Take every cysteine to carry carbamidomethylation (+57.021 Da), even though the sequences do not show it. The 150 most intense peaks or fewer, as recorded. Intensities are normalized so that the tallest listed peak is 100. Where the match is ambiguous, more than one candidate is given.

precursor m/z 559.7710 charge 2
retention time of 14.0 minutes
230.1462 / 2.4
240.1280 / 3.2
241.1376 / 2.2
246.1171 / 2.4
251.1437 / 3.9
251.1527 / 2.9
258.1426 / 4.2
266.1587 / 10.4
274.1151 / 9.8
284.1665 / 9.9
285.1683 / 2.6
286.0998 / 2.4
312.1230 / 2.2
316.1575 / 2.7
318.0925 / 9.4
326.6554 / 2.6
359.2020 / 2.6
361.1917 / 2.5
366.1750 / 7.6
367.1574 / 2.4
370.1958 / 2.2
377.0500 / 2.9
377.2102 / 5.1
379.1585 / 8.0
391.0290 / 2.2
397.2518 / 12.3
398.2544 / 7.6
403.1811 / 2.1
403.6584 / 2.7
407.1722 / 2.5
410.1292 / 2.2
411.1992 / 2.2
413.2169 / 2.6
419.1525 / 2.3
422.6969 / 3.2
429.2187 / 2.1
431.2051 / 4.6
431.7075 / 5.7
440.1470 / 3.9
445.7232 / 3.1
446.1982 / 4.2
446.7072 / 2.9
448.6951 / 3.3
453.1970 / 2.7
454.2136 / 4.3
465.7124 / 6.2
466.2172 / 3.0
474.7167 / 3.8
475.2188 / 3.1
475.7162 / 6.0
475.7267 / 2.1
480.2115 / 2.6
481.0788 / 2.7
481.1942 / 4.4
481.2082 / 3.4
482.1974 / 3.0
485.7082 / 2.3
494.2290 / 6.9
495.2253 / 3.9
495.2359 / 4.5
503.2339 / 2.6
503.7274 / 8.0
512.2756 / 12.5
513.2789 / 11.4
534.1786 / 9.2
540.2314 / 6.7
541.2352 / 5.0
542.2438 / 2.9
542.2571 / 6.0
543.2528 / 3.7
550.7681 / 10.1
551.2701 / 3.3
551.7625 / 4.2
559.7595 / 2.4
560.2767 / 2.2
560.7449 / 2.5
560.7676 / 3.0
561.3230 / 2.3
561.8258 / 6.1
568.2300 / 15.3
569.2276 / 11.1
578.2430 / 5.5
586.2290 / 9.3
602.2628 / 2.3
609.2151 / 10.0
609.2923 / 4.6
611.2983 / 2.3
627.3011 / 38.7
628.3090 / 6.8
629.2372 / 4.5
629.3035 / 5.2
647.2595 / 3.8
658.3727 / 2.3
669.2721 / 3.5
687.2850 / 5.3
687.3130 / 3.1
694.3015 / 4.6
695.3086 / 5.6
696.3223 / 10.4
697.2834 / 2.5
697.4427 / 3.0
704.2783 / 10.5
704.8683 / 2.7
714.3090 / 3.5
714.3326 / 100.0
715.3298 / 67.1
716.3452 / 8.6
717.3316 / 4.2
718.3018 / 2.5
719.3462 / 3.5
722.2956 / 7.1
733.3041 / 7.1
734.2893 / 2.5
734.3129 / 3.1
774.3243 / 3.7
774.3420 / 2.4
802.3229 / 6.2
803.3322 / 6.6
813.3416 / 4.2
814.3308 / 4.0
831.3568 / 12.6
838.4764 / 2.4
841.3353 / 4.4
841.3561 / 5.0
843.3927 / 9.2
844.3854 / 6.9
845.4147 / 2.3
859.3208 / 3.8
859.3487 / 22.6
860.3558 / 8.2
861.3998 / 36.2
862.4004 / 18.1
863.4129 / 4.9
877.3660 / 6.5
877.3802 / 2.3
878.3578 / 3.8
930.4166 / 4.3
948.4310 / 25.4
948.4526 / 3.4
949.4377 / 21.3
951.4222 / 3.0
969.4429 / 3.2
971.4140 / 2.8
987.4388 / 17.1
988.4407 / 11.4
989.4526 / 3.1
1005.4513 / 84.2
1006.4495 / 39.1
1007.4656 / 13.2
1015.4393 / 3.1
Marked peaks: 230.1462 [a3]; 240.1280 [b3-H2O]; 258.1426 [b3]; 266.1587 [y2-H2O]; 284.1665 [y2]; 285.1683 [y2 iso1]; 366.1750 [internal DLH]; 379.1585 [internal GSFS]; 397.2518 [y3]; 422.6969 [y7-NH3++]; 431.2051 [y7++]; 465.7124 [y8-H2O++]; 466.2172 [y8-H2O++ iso1]; 474.7167 [y8++]; 475.2188 [y8++ iso1]; 494.2290 [y9-H2O++]; 503.2339 [y9++]; 512.2756 [y4]; 550.7681 [prec-H2O++]; 551.2701 [prec-H2O++ iso1]; 609.2923 [y5-H2O]; 627.3011 [y5]; 628.3090 [y5 iso1]; 696.3223 [y6-H2O]; 704.2783 [b7-H2O]; 714.3326 [y6]; 715.3298 [y6 iso1]; 722.2956 [b7]; 843.3927 [y7-H2O]; 844.3854 [y7-NH3]; 861.3998 [y7]; 862.4004 [y7 iso1]; 930.4166 [y8-H2O]; 948.4310 [y8]; 949.4377 [y8 iso1]; 987.4388 [y9-H2O]; 988.4407 [y9-H2O iso1]; 989.4526 [y9-H2O iso2]; 1005.4513 [y9]; 1006.4495 [y9 iso1]
Sequence: LGSFSDDLHK (prob. 99%)
Modifications: none; Monoisotopic mass: 1117.5404 Da; Precursor error: -11.6 ppm; Bonds covered: 8 of 9; Precursor neutral mass: 1117.527 Da

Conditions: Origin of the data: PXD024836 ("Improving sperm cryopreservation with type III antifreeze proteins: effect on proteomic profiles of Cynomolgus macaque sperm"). Washed sperm were sonicated in lysis buffer, and protein was quantified by BCA and digested with trypsin. Peptides were separated on a 25 cm C18 column with a nanoElute UHPLC and analysed label-free on a timsTOF Pro in PASEF mode. Sample conditions: organism: Macaca fascicularis; material: sperm. Protein digestion was performed with trypsin. Acquisition was done on timsTOF Pro.